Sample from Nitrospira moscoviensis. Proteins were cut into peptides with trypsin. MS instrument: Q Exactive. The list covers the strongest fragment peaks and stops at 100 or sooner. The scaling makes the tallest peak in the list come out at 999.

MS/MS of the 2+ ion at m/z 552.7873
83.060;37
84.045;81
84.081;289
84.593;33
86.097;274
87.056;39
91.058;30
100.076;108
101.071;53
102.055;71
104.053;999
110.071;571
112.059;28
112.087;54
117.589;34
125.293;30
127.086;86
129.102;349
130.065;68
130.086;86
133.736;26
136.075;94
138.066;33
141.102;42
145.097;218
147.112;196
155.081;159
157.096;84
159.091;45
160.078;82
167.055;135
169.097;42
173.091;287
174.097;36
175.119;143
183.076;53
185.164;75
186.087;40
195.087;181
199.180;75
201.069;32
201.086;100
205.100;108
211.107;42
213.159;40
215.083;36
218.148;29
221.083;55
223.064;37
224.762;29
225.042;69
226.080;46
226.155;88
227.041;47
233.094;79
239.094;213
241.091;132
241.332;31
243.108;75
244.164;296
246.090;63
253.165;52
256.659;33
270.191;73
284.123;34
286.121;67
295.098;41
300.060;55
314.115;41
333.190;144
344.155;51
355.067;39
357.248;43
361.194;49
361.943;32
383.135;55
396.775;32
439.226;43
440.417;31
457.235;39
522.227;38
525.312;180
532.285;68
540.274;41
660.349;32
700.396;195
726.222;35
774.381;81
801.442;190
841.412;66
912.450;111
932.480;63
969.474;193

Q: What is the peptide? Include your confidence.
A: ATMTGTGQLPK
Match confidence: 99%
Other candidates: none

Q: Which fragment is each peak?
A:
y1	147.112
y2	244.164
y3	357.248
y7	700.396
y8	801.442
y9	932.480
b2	173.091
y1-H2O	129.102
y1-NH3	130.086
y2-H2O	226.155
b2-H2O	155.081
b3-H2O	286.121
a2	145.097
internal GTGQ	344.155
imm Q-NH3	84.045
imm K-NH3	84.081
imm L/I	86.097
imm Q	101.071
imm M	104.053

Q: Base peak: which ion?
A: Ion: imm M. m/z: 104.053. Corresponds to the immonium ion of methionine.

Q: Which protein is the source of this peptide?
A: Serine--tRNA ligase (serS, A0A0K2GAW0), residues 202 to 212.

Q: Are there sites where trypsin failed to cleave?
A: Missed sites: 0.